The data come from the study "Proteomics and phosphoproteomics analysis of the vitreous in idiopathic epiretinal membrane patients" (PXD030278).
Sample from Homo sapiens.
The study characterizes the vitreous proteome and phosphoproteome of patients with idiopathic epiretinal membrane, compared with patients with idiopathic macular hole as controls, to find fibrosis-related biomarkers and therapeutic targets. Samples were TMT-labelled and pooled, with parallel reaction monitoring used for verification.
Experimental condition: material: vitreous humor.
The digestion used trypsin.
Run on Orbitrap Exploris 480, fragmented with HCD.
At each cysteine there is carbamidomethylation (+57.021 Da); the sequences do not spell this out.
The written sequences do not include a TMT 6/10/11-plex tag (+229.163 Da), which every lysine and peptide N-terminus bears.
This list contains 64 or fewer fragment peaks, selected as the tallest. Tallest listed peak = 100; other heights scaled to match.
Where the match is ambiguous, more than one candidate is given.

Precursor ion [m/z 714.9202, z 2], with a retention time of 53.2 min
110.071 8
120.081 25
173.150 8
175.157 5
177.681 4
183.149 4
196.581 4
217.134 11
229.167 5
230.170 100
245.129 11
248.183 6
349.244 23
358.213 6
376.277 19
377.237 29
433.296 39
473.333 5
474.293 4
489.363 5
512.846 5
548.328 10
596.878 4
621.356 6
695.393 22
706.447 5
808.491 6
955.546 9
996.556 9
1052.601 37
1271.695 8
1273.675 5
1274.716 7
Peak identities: y1 376.277, y2 433.296, y3 548.328, y4 695.393, y5 808.491, y6 955.546, y7 1052.601, b1 377.237, b2 474.293, b3 621.356, b6 996.556, a1 349.244, int. PF-CO 217.134, int. PF 245.129, int. PFL 358.213, imm(F) 120.081, whole tag 230.170
Top hit: FPFLFN[Deamidated]GK
Match confidence: 95%
Competing matches: nothing close
Formula: C66[13C]8H107N11[15N]2O15 | Explained intensity: 81% | Bonds covered: 7 of 7 | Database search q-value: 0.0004 | Precursor neutral mass: 1427.826 Da | Order not shown by the fragments: none